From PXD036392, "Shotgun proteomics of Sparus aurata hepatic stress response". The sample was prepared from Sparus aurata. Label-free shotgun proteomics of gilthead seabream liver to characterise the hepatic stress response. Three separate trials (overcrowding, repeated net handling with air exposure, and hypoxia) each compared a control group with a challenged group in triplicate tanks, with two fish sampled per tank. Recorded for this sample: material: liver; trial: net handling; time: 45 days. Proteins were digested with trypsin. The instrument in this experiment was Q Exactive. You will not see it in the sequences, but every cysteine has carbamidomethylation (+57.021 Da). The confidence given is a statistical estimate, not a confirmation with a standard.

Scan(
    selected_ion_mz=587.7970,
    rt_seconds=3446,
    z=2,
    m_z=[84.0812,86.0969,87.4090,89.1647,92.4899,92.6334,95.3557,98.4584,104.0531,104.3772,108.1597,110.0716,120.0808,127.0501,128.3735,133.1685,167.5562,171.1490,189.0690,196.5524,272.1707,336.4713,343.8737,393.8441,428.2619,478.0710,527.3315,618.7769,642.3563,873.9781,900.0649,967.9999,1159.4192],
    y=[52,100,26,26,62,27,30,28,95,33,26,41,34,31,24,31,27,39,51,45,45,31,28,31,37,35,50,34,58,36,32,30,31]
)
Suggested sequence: MGGSSLDVGVPR - very likely, 90%
Modifications: none
Cleavages seen: 5 of 11
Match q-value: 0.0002
Measured neutral mass: 1173.579 Da
Annotated peaks: 86.0969 (immonium L/I) | 104.0531 (immonium M) | 189.0690 (b2+) | 272.1707 (y2+) | 428.2619 (y4+) | 527.3315 (y5+) | 642.3563 (y6+)